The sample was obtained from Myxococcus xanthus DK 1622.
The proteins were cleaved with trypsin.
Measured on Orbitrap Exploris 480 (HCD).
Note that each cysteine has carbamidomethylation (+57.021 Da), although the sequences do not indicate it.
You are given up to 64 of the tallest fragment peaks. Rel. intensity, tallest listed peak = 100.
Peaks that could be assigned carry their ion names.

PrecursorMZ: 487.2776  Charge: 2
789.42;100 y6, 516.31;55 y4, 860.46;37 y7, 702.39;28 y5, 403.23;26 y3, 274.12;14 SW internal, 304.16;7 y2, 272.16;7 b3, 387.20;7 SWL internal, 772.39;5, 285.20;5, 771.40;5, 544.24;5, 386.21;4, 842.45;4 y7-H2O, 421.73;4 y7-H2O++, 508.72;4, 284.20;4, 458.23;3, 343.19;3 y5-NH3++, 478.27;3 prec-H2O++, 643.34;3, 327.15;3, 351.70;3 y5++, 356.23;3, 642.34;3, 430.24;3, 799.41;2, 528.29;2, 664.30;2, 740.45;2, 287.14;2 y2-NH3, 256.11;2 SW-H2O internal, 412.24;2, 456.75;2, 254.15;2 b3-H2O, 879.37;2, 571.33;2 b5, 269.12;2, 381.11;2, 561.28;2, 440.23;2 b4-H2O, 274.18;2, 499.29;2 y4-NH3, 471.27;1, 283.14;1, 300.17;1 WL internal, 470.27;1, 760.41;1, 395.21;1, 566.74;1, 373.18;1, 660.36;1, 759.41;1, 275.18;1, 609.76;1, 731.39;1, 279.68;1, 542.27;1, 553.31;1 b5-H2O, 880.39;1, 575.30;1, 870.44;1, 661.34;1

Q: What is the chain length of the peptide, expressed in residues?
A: Length: 8 residues.

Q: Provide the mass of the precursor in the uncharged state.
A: From (m/z − 1.00728) × 2 we get 972.541 Da.

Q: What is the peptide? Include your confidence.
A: LASWLVER
Conf.: firm, 99%